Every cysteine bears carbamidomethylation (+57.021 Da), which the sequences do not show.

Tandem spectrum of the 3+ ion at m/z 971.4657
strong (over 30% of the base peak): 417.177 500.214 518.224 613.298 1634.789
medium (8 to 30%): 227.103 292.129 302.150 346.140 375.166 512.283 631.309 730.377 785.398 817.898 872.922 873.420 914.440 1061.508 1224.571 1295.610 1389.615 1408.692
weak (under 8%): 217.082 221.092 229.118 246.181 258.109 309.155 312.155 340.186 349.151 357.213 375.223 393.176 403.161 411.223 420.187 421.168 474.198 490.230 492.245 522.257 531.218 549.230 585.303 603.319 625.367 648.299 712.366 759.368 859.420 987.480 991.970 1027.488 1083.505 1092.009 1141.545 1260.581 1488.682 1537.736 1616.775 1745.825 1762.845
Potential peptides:
#1 (+26.02)-AGFDTLVEAGYQPELAYFECLHEVK | good, 90%
Mods: an acetaldehyde adduct on the N-terminus | Precursor mass error: +0.5 ppm | Bond coverage: 21 of 24 | Source protein: Ketol-acid reductoisomerase (NADP(+)) (ilvC, P29107) | Stretches of unproven order: A1-F3, V24-K25
Assignments: y13 1634.789, b5-H2O 500.214, b5 518.224, b6-H2O 613.298, b4 417.177, y9 1224.571, y10 1295.610, y13 2+ 817.898, b6 631.309, y8 1061.508, y14-NH3 2+ 873.420, b3 302.150, YQ internal 292.129, b7 730.377, y11 1408.692, y7 914.440, y4 512.283, y14-H2O 2+ 872.922, PE internal 227.103, y6 785.398, AGYQ internal 420.187, PEL internal 340.186, y19 2+ 1141.545, GYQ internal 349.151, b8 859.420, y17 2+ 1027.488, y18 2+ 1092.009, y14-NH3 1745.825, GY internal 221.092, y16 2+ 991.970, y14 1762.845, PELA internal 411.223, y12 1537.736, y3 375.223, b10 987.480, y2 246.181, DT internal 217.082, EAG internal 258.109, y5 625.367, y3-H2O 357.213, y18-NH3 2+ 1083.505, b12-H2O 1260.581, y13-H2O 1616.775, VE internal 229.118, b7-H2O 712.366, a5 490.230, y8-H2O 2+ 522.257

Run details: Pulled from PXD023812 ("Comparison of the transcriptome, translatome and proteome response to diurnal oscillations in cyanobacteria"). Sample source (organism): Synechocystis sp. PCC 6803 substr. GT-I. The sample: strain: PCC 6803 substrain GT-I; material: cells; medium: BG-11; setting: turbidostat photobioreactor, artificial day-night light regime, 7% CO2. Enzymatic digestion was performed using trypsin. Mass spectrometer: Q Exactive HF. Fragmentation method: HCD.